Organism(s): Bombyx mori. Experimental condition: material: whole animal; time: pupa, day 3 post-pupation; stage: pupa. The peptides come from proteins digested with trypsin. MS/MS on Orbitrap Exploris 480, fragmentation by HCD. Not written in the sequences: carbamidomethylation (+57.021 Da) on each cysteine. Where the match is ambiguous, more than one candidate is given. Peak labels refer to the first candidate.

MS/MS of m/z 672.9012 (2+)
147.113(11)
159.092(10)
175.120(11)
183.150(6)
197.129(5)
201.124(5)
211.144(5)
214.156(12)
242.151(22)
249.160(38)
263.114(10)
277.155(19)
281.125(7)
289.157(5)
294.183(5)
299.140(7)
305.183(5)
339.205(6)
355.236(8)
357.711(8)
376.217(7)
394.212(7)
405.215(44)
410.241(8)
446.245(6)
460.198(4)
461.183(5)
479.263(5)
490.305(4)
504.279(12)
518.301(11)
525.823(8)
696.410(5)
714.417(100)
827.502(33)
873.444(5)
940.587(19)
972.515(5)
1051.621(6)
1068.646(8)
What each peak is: 147.11 -> y1 | 183.15 -> IP-CO internal | 201.12 -> y2-NH3 | 211.14 -> IP internal | 214.16 -> LQ-CO internal | 242.15 -> LQ internal | 249.16 -> a2 | 277.16 -> b2 | 305.18 -> y3 | 339.21 -> PLGA internal | 355.24 -> LQI internal | 357.71 -> y8 2+ | 376.22 -> y4 | 405.22 -> b3 | 410.24 -> PLGAA internal | 490.31 -> a4 | 504.28 -> y6 | 518.30 -> b4 | 525.82 -> y11-H2O 2+ | 696.41 -> y8-H2O | 714.42 -> y8 | 827.50 -> y9 | 940.59 -> y10 | 1051.62 -> y11-NH3 | 1068.65 -> y11
Sequence: YLQIIPLGAASAK, probability 0.99
Modified residues: none
Molecular formula: C63H105N15O17
Explained intensity: 81%